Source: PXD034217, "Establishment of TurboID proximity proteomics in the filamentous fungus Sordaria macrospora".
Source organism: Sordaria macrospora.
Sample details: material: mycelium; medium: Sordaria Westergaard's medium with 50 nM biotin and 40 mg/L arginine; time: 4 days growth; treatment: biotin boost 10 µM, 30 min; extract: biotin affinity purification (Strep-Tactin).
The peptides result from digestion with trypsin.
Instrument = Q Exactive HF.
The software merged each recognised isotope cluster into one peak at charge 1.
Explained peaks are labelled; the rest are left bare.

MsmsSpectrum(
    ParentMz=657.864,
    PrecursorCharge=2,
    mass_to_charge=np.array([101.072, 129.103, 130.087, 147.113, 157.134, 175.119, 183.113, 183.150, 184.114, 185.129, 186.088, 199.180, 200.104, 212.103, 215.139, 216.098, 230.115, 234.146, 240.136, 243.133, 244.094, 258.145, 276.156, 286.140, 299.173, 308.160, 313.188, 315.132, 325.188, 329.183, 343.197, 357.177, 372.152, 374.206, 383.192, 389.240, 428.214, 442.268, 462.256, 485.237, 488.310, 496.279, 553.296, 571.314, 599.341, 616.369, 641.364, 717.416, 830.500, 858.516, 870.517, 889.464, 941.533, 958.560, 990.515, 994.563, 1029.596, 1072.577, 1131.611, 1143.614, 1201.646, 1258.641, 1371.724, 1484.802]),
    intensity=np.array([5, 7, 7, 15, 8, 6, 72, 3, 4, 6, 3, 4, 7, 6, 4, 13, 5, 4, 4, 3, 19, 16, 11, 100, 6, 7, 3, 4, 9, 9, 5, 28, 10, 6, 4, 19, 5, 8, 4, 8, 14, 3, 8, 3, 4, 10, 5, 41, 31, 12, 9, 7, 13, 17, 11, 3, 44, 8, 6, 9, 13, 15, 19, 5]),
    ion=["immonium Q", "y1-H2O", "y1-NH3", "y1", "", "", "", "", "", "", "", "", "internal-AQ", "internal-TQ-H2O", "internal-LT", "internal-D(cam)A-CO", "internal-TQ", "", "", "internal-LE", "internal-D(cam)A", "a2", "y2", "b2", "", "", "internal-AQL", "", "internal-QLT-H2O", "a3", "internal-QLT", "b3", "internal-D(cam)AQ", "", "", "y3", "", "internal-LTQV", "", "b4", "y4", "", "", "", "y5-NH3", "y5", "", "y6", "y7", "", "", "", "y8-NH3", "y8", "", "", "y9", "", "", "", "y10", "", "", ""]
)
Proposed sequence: LD(cam)AQLTQVLEK
Est. probability: 0.90
Formula: C57H99N15O20; Monoisotopic mass: 1313.7191 Da; Bonds covered: 10 of 10; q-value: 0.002; Organism: Sordaria macrospora; Order not shown by the fragments: none